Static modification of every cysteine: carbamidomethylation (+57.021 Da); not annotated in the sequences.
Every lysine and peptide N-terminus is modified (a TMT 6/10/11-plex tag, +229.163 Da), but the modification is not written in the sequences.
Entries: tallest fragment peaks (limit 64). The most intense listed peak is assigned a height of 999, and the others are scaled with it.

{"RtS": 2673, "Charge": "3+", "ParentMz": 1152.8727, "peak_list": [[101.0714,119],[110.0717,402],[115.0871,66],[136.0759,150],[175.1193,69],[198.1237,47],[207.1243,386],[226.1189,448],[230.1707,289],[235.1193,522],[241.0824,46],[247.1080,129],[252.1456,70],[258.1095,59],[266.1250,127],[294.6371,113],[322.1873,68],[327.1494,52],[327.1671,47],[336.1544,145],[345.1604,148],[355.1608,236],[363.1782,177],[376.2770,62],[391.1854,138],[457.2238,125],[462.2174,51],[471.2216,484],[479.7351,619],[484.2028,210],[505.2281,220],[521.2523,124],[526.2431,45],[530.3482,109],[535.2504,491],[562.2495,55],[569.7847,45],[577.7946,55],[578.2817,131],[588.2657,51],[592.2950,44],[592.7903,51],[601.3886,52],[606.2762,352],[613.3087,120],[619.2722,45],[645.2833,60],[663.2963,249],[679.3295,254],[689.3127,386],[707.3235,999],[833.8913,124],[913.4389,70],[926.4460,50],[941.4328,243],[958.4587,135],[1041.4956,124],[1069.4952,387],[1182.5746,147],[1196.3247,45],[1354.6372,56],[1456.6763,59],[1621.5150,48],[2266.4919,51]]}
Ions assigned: immonium Q (101.0714); immonium H (110.0717); immonium Y (136.0759); y1 (175.1193); internal PQ-CO (198.1237); internal PH-CO (207.1243); internal PQ (226.1189); whole tag (230.1707); internal PH (235.1193); internal QE (258.1095); internal HQ (266.1250); y2 (322.1873); internal YTA (336.1544); internal PQE (355.1608); internal PHQ (363.1782); b6-H2O++ (462.2174); b6++ (471.2216); internal PQEE (484.2028); b2 (505.2281); b7-H2O++ (526.2431); b7++ (535.2504); a3 (578.2817); b3-H2O (588.2657); b3 (606.2762); y4 (613.3087); a4 (679.3295); b4-H2O (689.3127); b4 (707.3235); a6 (913.4389); y7 (926.4460); b6 (941.4328); a7 (1041.4956); b7 (1069.4952); b8 (1182.5746); y11 (1354.6372)
Best candidate: CN[+0.9840]TTPHQIPQEEYTATGLEENAQYQFR picked at isotope +1 - more likely than not; CN[+0.9840]TTPHQIPQ[+0.9840]EEYTATGLEENAQYQFR - less likely
The 1 Da shift has two readings: isotope or deamidation.
Species: Mus musculus; Observed mass: 3455.596 Da (M+1 peak)

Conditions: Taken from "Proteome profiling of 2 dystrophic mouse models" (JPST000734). The sample was sourced from Mus musculus. Experimental condition: strain: C57BL/6 background; material: tibialis anterior muscle; health: mixed: healthy and Duchenne muscular dystrophy models; time: 80 weeks of age; multiplexed genotypes: wild type, mdx, mdx52 (3 mice each); fraction: IEF fraction 28. Protease used: trypsin. The spectra come from Q Exactive, and fragmentation was by HCD.